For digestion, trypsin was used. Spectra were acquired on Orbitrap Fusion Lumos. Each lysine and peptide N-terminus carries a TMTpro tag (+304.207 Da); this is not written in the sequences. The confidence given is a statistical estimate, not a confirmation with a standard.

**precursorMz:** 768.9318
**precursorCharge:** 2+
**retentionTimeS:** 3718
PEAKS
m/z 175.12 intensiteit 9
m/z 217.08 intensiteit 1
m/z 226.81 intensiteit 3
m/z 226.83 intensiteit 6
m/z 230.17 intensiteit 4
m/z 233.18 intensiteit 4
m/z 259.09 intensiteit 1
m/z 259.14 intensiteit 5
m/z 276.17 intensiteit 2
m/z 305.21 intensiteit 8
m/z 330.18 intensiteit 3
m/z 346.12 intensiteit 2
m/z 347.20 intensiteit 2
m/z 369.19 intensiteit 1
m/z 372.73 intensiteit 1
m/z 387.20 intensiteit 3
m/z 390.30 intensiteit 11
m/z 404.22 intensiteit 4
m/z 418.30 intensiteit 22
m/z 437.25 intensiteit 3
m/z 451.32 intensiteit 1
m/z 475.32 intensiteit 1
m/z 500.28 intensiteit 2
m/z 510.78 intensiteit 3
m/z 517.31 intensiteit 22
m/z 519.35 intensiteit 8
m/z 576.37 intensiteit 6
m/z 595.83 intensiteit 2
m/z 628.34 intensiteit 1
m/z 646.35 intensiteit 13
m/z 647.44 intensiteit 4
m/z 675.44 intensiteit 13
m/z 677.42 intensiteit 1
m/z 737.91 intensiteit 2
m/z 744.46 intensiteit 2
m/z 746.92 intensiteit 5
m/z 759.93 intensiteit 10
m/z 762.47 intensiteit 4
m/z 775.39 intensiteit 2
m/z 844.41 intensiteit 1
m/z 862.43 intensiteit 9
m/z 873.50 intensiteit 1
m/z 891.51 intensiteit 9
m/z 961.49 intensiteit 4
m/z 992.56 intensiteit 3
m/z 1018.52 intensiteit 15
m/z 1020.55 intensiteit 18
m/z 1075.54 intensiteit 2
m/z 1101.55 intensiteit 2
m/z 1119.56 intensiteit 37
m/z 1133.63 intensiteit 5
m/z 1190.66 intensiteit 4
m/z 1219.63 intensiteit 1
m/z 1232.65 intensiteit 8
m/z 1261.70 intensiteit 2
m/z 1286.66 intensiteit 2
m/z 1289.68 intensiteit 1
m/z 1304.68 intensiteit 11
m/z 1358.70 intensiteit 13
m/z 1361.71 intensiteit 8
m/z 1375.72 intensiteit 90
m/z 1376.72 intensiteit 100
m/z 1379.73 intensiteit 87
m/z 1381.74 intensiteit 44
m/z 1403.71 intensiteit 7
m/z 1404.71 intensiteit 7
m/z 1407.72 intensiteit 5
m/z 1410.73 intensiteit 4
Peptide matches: {"LTGVSEELGATR": "near certain"}
PTMs: only the fixed ones; Formula: C59[13C]7H114N16[15N]2O23; Monoisotopic mass: 1535.8480 Da; Intensity explained: 39%; Order taken from the database: none
Peak assignments:
* 1119.56 = y11
* 418.30 = b1
* 517.31 = y5
* 1020.55 = b7
* 1018.52 = y10
* 646.35 = y6
* 675.44 = b4
* 390.30 = a1
* 759.93 = precursor-H2O 2+
* 862.43 = y8
* 891.51 = b6
* 175.12 = y1
* 519.35 = b2
* 305.21 = intact tag
* 576.37 = b3
* 1133.63 = b8
* 259.14 = y2-NH3
* 404.22 = y4
* 1190.66 = b9
* 961.49 = y9
* 647.44 = a4
* 762.47 = b5
* 387.20 = y4-NH3
* 330.18 = y3-NH3
* 992.56 = a7
* 347.20 = y3
* 1261.70 = b10
* 500.28 = y5-NH3
* 276.17 = y2
* 775.39 = y7
* 346.12 = int. SEE
* 1101.55 = y11-H2O
* 744.46 = b5-H2O
* 628.34 = y6-H2O
* 873.50 = b6-H2O
* 844.41 = y8-H2O